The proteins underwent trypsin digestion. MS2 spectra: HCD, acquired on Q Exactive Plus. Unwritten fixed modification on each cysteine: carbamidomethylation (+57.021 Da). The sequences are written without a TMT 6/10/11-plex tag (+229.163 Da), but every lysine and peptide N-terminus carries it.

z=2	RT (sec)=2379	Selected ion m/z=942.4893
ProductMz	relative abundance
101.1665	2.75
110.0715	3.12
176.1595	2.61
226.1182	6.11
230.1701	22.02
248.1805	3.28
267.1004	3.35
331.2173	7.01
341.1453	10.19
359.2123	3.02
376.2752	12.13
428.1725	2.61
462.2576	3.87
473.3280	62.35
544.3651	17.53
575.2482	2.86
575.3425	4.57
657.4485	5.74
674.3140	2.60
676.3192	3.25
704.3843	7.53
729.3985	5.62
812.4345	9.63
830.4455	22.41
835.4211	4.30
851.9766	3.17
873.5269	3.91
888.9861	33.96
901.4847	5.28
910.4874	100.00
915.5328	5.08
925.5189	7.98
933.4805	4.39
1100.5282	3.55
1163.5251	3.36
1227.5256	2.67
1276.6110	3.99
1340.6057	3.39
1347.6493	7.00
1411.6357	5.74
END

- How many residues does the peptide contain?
  Its length is 12 residues.

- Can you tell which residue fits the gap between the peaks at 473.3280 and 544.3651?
  A residue mass of 71.0371, that of alanine (A), matches the observed gap of 71.0371.

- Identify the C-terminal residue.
  Lysine, written K.

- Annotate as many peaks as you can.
  376.2752 is y1; 473.3280 is y2; 544.3651 is y3; 657.4485 is y4; 873.5269 is y6; 331.2173 is b1; 462.2576 is b2; 575.3425 is b3; 704.3843 is b4; 1227.5256 is b8; 1340.6057 is b9; 1411.6357 is b10; 1163.5251 is b8-64; 1276.6110 is b9-64; 1347.6493 is b10-64; 910.4874 is parent-64(2+); 933.4805 is parent-18(2+); 230.1701 is whole tag

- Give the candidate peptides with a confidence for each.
  TMLEM[+15.9949]CSEIAPK
ID confidence: 99%